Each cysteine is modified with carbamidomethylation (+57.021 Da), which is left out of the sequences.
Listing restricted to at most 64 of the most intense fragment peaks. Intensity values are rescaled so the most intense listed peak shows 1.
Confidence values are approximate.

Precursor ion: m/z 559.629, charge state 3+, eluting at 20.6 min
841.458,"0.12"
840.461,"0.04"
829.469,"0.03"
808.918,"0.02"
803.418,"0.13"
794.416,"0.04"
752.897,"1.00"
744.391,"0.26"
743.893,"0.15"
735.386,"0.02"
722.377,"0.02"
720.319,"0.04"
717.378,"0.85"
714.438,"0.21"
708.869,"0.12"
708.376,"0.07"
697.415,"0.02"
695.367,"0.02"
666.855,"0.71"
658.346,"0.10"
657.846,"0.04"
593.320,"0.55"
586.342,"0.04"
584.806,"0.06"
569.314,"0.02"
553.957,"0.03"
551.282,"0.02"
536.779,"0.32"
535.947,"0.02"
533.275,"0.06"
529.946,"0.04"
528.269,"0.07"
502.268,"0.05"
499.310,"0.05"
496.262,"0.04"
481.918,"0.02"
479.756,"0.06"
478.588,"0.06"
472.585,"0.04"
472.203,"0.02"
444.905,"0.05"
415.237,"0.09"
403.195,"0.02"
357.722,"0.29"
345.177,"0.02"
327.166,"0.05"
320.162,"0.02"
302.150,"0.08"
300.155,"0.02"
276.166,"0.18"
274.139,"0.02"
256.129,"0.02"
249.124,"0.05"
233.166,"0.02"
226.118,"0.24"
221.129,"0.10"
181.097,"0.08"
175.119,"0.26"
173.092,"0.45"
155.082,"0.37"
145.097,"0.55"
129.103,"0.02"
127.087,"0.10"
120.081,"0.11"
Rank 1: ATATFLNEDKSPARR
Conf.: 0.99
Modifications: none
Elemental formula: C71H117N23O24
Calculated mass: 1675.8642 Da
Share of listed intensity explained: 89%
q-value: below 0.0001
Protein: Isocitrate dehydrogenase [NADP] (icd, Q0RKL6)
Protein positions: 634-648
Taxon: Frankia alni
Measured neutral mass: 1675.865 Da
Peak identities:
841.458,"0.12" <n/a>
840.461,"0.04" <n/a>
829.469,"0.03" <y_7>
808.918,"0.02" <n/a>
803.418,"0.13" <y_14(2+)>
794.416,"0.04" <y_14-H2O(2+)>
752.897,"1.00" <y_13(2+)>
744.391,"0.26" <y_13-NH3(2+)>
743.893,"0.15" <y_13-H2O(2+)>
735.386,"0.02" <n/a>
722.377,"0.02" <n/a>
720.319,"0.04" <n/a>
717.378,"0.85" <y_12(2+)>
714.438,"0.21" <y_6>
708.869,"0.12" <y_12-NH3(2+)>
708.376,"0.07" <y_12-H2O(2+)>
697.415,"0.02" <y_6-NH3>
695.367,"0.02" <n/a>
666.855,"0.71" <y_11(2+)>
658.346,"0.10" <y_11-NH3(2+)>
657.846,"0.04" <y_11-H2O(2+)>
593.320,"0.55" <y_10(2+)>
586.342,"0.04" <y_5>
584.806,"0.06" <y_10-NH3(2+)>
569.314,"0.02" <y_5-NH3>
553.957,"0.03" <precursor-NH3(3+)>
551.282,"0.02" <n/a>
536.779,"0.32" <y_9(2+)>
535.947,"0.02" <y_14(3+)>
533.275,"0.06" <n/a>
529.946,"0.04" <n/a>
528.269,"0.07" <y_9-NH3(2+)>
502.268,"0.05" <y_13(3+)>
499.310,"0.05" <y_4>
496.262,"0.04" <n/a>
481.918,"0.02" <n/a>
479.756,"0.06" <y_8(2+)>
478.588,"0.06" <y_12(3+)>
472.585,"0.04" <n/a>
472.203,"0.02" <int. LNED>
444.905,"0.05" <n/a>
415.237,"0.09" <y_7(2+)>
403.195,"0.02" <n/a>
357.722,"0.29" <y_6(2+)>
345.177,"0.02" <b_4>
327.166,"0.05" <b_4-H2O>
320.162,"0.02" <int. ATF>
302.150,"0.08" <int. ATF-H2O>
300.155,"0.02" <n/a>
276.166,"0.18" <n/a>
274.139,"0.02" <int. TAT>
256.129,"0.02" <int. SPA>
249.124,"0.05" <int. TF>
233.166,"0.02" <n/a>
226.118,"0.24" <b_3-H2O>
221.129,"0.10" <int. TF-CO>
181.097,"0.08" <n/a>
175.119,"0.26" <y_1>
173.092,"0.45" <b_2>
155.082,"0.37" <b_2-H2O>
145.097,"0.55" <a_2>
129.103,"0.02" <n/a>
127.087,"0.10" <n/a>
120.081,"0.11" <immonium F>

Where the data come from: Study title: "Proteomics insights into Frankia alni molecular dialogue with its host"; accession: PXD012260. The sample comes from Frankia alni ACN14a. Experimental condition: strain: ACN14a. Proteins were digested with trypsin. These spectra were measured on Q Exactive.